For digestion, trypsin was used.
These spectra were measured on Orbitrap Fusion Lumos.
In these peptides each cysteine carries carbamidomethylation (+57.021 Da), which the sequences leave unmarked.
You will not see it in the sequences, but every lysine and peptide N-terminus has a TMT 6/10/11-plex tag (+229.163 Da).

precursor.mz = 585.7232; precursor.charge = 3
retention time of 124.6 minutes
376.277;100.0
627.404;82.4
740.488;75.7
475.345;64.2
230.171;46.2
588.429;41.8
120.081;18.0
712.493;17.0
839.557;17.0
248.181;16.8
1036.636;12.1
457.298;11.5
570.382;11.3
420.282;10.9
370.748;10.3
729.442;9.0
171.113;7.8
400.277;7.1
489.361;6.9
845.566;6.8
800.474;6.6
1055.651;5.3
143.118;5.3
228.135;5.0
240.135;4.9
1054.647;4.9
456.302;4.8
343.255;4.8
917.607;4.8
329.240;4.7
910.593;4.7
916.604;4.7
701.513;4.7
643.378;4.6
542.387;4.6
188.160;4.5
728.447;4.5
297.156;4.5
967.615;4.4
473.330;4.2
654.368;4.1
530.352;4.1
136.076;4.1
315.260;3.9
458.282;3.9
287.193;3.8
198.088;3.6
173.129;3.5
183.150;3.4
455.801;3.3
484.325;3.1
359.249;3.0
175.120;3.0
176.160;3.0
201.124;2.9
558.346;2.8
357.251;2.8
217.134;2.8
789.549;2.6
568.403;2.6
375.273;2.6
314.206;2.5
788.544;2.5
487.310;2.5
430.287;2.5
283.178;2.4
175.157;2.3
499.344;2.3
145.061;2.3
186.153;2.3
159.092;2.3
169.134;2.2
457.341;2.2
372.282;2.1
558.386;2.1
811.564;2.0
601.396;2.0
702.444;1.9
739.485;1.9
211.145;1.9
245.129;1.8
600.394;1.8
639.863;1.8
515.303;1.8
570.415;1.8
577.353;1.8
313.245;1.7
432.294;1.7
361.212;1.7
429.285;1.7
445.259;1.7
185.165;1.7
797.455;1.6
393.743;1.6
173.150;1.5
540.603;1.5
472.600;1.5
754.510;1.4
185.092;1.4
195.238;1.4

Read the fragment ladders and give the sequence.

Since the precursor at m/z 585.7232 has charge 3+, its neutral mass is 1754.148 Da.

y series (read from the C-terminus; start 19.018, water plus a proton):
y1 376.277: +357.259 = K(+229.16)
y2 475.345: +99.068 = V
y3 588.429: +113.084 = L/I
y4 701.513: +113.084 = L/I
y5 788.544: +87.031 = S
y6 845.566: +57.022 = G
y7 916.604: +71.038 = A
Remainder from the last y ion to MH+: 838.55 = a gap of unknown composition

b ions, from the N-terminus, starting at a proton (1.007):
b1 287.193: +286.186 = G with the terminal +229.16
b2 400.277: +113.084 = L/I
b3 457.298: +57.021 = G
b4 570.382: +113.084 = L/I
b5 627.404: +57.022 = G
b6 740.488: +113.084 = L/I
b7 839.557: +99.069 = V
b8 910.593: +71.036 = A
b9 967.615: +57.022 = G
b10 1054.647: +87.032 = S

Answer: the peptide is GLGLGIVAGSLLVK, with calculated mass 1754.144 Da. The ladders do not distinguish L from I.

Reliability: 0.99
Assignments: 376.277 [y1], 475.345 [y2], 588.429 [y3], 701.513 [y4], 788.544 [y5], 845.566 [y6], 916.604 [y7], 287.193 [b1], 400.277 [b2], 457.298 [b3], 570.382 [b4], 627.404 [b5], 740.488 [b6], 839.557 [b7], 910.593 [b8], 967.615 [b9], 1054.647 [b10], 359.249 [y1-NH3], 570.415 [y3-H2O], 1036.636 [b10-H2O], 372.282 [a2], 542.387 [a4], 712.493 [a6], 811.564 [a7], 143.118 [internal LG-CO], 145.061 [internal GS], 171.113 [internal LG], 173.129 [internal SL-CO], 201.124 [internal SL], 228.135 [internal GLG], 314.206 [internal SLL], 230.171 [intact tag], 917.607 [y7 M+1], 1055.651 [b10 M+1]